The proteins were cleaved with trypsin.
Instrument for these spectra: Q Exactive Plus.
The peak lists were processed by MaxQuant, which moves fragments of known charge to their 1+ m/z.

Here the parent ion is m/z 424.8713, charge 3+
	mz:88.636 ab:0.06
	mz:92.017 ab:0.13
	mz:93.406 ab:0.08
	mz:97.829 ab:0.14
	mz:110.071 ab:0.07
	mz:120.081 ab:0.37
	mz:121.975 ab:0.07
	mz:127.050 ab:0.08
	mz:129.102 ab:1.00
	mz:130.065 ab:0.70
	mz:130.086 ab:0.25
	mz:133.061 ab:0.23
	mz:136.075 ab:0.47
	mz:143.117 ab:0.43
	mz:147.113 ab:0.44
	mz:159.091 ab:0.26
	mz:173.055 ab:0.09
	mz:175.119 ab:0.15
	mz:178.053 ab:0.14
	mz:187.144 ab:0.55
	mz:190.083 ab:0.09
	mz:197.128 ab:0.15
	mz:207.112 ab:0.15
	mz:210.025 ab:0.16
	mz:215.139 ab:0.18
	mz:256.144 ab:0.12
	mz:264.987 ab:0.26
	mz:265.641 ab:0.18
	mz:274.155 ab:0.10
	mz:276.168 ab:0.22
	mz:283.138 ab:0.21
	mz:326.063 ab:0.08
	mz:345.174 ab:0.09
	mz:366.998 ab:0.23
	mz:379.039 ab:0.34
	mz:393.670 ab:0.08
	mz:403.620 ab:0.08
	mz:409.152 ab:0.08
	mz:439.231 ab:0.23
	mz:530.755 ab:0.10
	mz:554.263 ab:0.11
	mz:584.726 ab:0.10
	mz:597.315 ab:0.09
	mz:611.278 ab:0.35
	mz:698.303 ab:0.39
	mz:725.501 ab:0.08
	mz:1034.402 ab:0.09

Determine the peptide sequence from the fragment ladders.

The precursor's neutral mass is 1271.592 Da, given m/z 424.8713 and charge 3+.

Beginning at water plus a proton (19.018), read the y ions from the C-terminus:
y1 175.119: +156.101 = R
y2 276.168: +101.049 = T
y3 439.231: +163.063 = Y
y4 554.263: +115.032 = D
y5 611.278: +57.015 = G
y6 698.303: +87.025 = S
Step from the last y ion to MH+: 574.30 = a gap of unknown composition

These singly charged ions give only part of the sequence: (574.30 Da)SGDYTR.

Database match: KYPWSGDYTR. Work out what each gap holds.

574.30 Da is KYPW, whose residues add up to 574.290.
Calculated mass 1271.593 Da; observed 1271.592 Da.

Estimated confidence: 99%
Fragment matches: 136.075 (immonium Y); 159.091 (immonium W); 175.119 (y1); 274.155 (b2-H2O); 276.168 (y2); 439.231 (y3); 554.263 (y4); 611.278 (y5); 698.303 (y6)